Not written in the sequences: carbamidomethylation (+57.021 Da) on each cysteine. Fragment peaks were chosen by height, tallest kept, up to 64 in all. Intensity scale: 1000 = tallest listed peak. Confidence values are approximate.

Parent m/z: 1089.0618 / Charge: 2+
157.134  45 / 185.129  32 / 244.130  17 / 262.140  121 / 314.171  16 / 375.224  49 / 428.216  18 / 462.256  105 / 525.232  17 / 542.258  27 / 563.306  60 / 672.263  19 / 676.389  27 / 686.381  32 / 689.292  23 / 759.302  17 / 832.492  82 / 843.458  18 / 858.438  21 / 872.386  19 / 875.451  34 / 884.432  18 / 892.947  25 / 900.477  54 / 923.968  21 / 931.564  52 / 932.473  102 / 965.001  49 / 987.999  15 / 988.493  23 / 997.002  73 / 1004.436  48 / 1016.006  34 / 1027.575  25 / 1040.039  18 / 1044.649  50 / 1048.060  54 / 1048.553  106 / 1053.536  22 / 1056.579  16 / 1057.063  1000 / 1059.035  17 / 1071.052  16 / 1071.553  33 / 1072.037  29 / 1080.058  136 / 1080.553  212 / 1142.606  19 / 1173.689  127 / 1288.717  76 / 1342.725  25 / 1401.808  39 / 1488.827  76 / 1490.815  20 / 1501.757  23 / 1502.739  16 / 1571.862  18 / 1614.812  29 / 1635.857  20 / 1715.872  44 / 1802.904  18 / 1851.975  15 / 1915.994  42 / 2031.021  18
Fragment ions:
m/z 157.134: a(2)
m/z 185.129: b(2)
m/z 244.130: y(2)-H2O
m/z 262.140: y(2)
m/z 314.171: b(3)
m/z 375.224: y(3)
m/z 428.216: b(4)
m/z 462.256: y(4)
m/z 525.232: b(5)-NH3
m/z 542.258: b(5)
m/z 563.306: y(5)
m/z 672.263: b(6)-NH3
m/z 676.389: y(6)
m/z 689.292: b(6)
m/z 759.302: b(7)-NH3
m/z 832.492: y(7)
m/z 843.458: y(15)-CH4SO(2+)
m/z 858.438: b(15)(2+)
m/z 872.386: b(8)-NH3
m/z 875.451: y(15)(2+)
m/z 892.947: b(16)-H2O(2+)
m/z 900.477: y(16)-CH4SO(2+)
m/z 923.968: y(16)-NH3(2+)
m/z 931.564: y(8)
m/z 932.473: y(16)(2+)
m/z 965.001: y(17)-CH4SO(2+)
m/z 987.999: y(17)-H2O(2+)
m/z 988.493: y(17)-NH3(2+)
m/z 997.002: y(17)(2+)
m/z 1004.436: b(9)
m/z 1016.006: b(18)(2+)
m/z 1044.649: y(9)
m/z 1053.536: y(18)(2+)
m/z 1057.063: precursor-CH4SO(2+)
m/z 1080.058: precursor-H2O(2+)
m/z 1080.553: precursor-NH3(2+)
m/z 1173.689: y(10)
m/z 1288.717: y(11)
m/z 1401.808: y(12)
m/z 1488.827: y(13)
m/z 1501.757: b(13)
m/z 1571.862: y(14)-CH4SO
m/z 1614.812: b(14)
m/z 1635.857: y(14)
m/z 1715.872: b(15)
m/z 1802.904: b(16)
m/z 1851.975: b(17)-CH4SO
m/z 1915.994: b(17)
m/z 2031.021: b(18)
Putative peptide: ALENNM[+15.9949]SLDEIVRLTSIDK
Certainty: very strong, 99%
Theoretical neutral mass: 2176.1045 Da
Share of listed intensity explained: 88%
Protein match: Carbamoyl-phosphate synthase [ammonia], mitochondrial (Cps1, Q8C196)
Residues: 857-875

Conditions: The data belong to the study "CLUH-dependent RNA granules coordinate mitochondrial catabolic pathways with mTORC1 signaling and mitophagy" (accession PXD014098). The biological material was derived from Mus musculus. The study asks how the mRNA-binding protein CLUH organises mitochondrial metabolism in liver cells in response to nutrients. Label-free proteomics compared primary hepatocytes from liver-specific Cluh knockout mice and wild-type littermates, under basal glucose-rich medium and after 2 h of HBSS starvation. Conditions of this sample: material: primary hepatocytes; genotype: liver-specific Cluh knockout. Digestion: trypsin. These are HCD spectra acquired on Q Exactive.